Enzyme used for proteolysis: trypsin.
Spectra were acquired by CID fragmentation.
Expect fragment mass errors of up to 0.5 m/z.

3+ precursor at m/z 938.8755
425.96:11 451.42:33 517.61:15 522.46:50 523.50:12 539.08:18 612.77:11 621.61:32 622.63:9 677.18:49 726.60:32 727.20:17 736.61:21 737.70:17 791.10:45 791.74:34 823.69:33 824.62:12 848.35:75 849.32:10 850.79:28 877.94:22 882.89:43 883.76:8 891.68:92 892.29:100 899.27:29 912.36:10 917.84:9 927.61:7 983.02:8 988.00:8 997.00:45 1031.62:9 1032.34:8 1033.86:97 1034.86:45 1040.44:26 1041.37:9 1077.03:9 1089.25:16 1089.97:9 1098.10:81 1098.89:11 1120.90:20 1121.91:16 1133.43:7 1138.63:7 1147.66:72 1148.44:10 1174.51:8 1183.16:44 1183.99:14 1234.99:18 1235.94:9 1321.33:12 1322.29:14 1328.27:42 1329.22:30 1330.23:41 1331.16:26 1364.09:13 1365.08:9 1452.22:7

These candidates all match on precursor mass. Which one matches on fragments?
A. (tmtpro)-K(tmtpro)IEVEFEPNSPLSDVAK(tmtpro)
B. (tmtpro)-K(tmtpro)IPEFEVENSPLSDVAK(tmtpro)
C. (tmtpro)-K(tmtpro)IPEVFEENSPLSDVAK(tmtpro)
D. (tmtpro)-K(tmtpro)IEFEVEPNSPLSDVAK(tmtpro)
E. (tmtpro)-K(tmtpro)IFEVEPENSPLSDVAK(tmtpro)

Candidate B. The matched b and y ions number 18 for A, 25 for B, 23 for C, 18 for D and 21 for E.

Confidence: secure, 99%
Marked peaks: 451.42 y1 | 522.46 y2 | 621.61 y3 | 736.61 y4 | 823.69 y5 | 1033.86 y7 | 517.61 y7^2+ | 1120.90 y8 | 1234.99 y9 | 1364.09 y10 | 983.02 y15^2+ | 850.79 b2 | 425.96 b2^2+ | 1077.03 b4 | 539.08 b4^2+ | 612.77 b5^2+ | 677.18 b6^2+ | 1452.22 b7 | 726.60 b7^2+ | 791.10 b8^2+ | 848.35 b9^2+ | 891.68 b10^2+ | 997.00 b12^2+ | 1040.44 b13^2+ | 882.89 b10-18^2+ | 988.00 b12-18^2+ | 523.50 y2 isotope | 622.63 y3 isotope | 824.62 y5 isotope | 1034.86 y7 isotope | 1121.91 y8 isotope | 1235.94 y9 isotope | 1365.08 y10 isotope